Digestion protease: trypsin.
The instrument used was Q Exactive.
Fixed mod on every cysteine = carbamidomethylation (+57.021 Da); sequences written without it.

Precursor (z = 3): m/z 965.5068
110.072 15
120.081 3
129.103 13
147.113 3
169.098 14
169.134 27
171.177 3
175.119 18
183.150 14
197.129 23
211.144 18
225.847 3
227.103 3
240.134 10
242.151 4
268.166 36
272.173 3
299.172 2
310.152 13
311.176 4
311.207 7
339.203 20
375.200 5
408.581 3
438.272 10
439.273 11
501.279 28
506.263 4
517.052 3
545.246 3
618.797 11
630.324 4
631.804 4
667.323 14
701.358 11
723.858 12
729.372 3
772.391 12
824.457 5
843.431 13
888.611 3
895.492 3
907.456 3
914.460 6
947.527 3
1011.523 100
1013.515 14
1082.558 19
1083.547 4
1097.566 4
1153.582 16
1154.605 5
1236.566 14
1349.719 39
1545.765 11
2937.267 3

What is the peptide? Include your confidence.
VKGDLGHEAEEAPLVPVAAPAAAAEPAASR
ID confidence: very high
Close rivals: none close

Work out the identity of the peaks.
110.072 imm(H); 169.098 int. AP; 169.134 int. VP-CO; 175.119 y1+; 197.129 int. VP; 211.144 b2-NH3+; 227.103 int. EP; 240.134 int. AAP; 242.151 int. VAA; 268.166 b3-NH3+; 339.203 int. PVAA; 501.279 y5+; 506.263 y11++; 618.797 b12++; 630.324 y6+; 667.323 b13++; 701.358 y7+; 723.858 b14++; 772.391 y8+; 843.431 y9+; 907.456 b9+; 914.460 y10+; 1011.523 y11+; 1082.558 y12+; 1097.566 b23++; 1153.582 y13+; 1236.566 b12+; 1349.719 y15+; 1545.765 b15+

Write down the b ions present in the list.
b9, b12, b13, b14, b15 and b23.